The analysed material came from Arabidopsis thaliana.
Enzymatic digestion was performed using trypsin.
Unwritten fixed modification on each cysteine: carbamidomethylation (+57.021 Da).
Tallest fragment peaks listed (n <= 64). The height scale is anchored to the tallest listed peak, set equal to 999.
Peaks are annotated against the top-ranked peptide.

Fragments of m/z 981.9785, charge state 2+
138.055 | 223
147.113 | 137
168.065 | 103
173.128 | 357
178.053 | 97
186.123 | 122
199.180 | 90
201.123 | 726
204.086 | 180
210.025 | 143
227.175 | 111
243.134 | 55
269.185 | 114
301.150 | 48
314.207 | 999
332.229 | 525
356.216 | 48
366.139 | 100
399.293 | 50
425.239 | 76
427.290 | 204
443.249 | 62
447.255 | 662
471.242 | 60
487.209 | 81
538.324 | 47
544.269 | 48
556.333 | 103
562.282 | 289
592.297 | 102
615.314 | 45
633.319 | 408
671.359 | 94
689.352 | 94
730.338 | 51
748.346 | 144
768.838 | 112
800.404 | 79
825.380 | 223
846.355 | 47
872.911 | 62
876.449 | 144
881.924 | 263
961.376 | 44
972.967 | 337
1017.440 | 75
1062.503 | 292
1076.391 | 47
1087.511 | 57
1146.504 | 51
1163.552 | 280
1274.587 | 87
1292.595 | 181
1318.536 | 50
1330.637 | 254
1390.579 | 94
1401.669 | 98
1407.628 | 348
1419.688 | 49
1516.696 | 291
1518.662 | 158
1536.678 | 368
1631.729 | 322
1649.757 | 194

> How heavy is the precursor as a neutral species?
Taking the proton mass 1.00728 off the m/z and then multiplying by 2 gives 1961.942 Da.

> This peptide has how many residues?
Residue count: 18.

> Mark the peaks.
147.113 (y1+ +K), 332.229 (y3+ +GK), 447.255 (y4+ +D), 562.282 (y5+ +N[Deamidated]), 633.319 (y6+ +A), 748.346 (y7+ +D), 876.449 (y8+ +K), 1062.503 (y10+ +GE), 1163.552 (y11+ +T), 1292.595 (y12+ +E), 1407.628 (y13+ +D), 1536.678 (y14+ +E), 768.838 (y14++), 1649.757 (y15+ +L), 825.380 (y15++), 881.924 (y16++ +L), 201.123 (b2+ +SL), 314.207 (b3+ +L), 427.290 (b4+ +L), 556.333 (b5+ +E), 671.359 (b6+ +D), 800.404 (b7+ +E), 1087.511 (b10+ +TGE), 1330.637 (b12+ +KD), 1401.669 (b13+ +A), 1516.696 (b14+ +N[Deamidated]), 1631.729 (b15+ +D), 544.269 (y5-H2O+), 615.314 (y6-H2O+), 730.338 (y7-H2O+), 1274.587 (y12-H2O+), 1390.579 (y13-NH3+), 1518.662 (y14-H2O+), 872.911 (y16-H2O++), 538.324 (b5-H2O+), 173.128 (a2+), 399.293 (a4+), 972.967 (precursor-H2O++), 186.123 (int(GK)), 199.180 (int(LL-CO)), 227.175 (int(LL)), 243.134 (int(LE)), 301.150 (int(DGK)), 356.216 (int(LLE)), 471.242 (int(LLED))

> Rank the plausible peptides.
  SLLLEDETGEKDAN[Deamidated]DGKK (99%)